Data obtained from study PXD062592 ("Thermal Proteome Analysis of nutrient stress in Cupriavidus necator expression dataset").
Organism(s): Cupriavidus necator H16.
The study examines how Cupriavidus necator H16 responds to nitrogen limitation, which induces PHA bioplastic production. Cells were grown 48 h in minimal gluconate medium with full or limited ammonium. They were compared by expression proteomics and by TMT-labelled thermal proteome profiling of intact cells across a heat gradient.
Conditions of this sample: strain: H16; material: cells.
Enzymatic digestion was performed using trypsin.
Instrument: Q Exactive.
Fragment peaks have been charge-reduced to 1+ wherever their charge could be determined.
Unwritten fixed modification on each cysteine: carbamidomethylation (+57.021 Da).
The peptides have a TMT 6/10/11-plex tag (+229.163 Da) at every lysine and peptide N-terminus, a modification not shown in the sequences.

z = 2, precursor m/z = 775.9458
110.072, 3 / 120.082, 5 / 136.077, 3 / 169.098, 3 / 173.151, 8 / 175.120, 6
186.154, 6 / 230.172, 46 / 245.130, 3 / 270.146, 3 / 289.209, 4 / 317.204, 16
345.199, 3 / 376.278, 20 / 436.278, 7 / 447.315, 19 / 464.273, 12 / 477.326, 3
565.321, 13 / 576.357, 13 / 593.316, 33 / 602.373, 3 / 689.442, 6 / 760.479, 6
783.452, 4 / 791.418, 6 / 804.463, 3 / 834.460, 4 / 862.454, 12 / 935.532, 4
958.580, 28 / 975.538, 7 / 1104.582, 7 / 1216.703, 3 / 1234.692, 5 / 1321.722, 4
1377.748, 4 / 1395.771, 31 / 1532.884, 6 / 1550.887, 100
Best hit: SFEPTAIEAK (prob. 0.99)
Formula: C65[13C]8H117N13[15N]2O21 | Calculated monoisotopic mass: 1549.8758 Da | Share of listed intensity explained: 79% | Bond coverage: 8 of 9 | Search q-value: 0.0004 | Protein: Valine--tRNA ligase (valS, Q0K841) | Species: Cupriavidus necator | Residues the ladder does not order: P4-T5
Matched peaks: 1550.887 precursor; 230.172 tag ion; 593.316 b3; 958.580 y7; 376.278 y1; 447.315 y2; 317.204 b1; 565.321 a3; 576.357 y3; 464.273 b2; 862.454 b6; 1104.582 b8; 436.278 a2; 975.538 b7; 760.479 y5; 689.442 y4; 791.418 b5; 120.082 imm F; 1234.692 y9; 289.209 a1; 834.460 a6; 270.146 int PTA